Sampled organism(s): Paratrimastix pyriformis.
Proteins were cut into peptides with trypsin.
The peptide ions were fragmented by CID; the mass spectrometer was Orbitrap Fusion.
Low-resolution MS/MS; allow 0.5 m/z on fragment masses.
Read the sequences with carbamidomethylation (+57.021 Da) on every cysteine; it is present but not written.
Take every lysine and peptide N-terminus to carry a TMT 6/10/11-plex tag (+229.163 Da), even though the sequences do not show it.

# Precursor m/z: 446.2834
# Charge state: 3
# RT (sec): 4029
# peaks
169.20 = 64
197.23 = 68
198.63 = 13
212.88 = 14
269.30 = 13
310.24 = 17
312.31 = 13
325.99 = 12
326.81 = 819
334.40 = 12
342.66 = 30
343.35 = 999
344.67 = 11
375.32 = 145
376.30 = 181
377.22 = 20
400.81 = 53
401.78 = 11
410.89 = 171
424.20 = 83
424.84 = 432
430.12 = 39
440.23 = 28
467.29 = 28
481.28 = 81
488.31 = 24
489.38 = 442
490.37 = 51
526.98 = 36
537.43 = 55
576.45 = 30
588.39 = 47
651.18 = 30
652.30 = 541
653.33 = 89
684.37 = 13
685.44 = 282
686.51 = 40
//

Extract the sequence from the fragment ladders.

Taking the precursor at m/z 446.2834 with its charge of 3+, we get a neutral mass of 1335.828 Da.

Stepping through the y ions from the C-terminus, beginning from water plus a proton (19.018):
y1 376.30: +357.28 = K(+229.16)
y2 489.38: +113.08 = L/I
y3 588.39: +99.01 = V
y4 685.44: +97.05 = P
From the last y ion to the intact peptide (MH+): 651.40 = unidentified residues

Here is the b series, read from the N-terminus and starting from a proton (1.007):
b2 424.20: +423.19 = a gap that could be G + H, or P + P, after taking off the terminal +229.16
b3 537.43: +113.23 = L/I
b4 652.30: +114.87 = D

So far the sequence reads <423.19>LDPVLK, with masses in place of the unread parts. I and L are not distinguished.

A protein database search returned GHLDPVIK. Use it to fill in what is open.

Gap 423.19 -> (tmt)-GH (423.243)
Its calculated mass is 1335.828 Da, and the precursor gives 1335.828.

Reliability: very strong, 99%
Peak assignments:
b4^2	326.81
y4^2	343.35
b5^2	375.32
y1	376.30
y1+i	377.22
y5^2	400.81
b2	424.20
b6^2	424.84
b7^2	481.28
y2	489.38
y2+i	490.37
b3	537.43
y3	588.39
b4	652.30
b4+i	653.33
y4	685.44
y4+i	686.51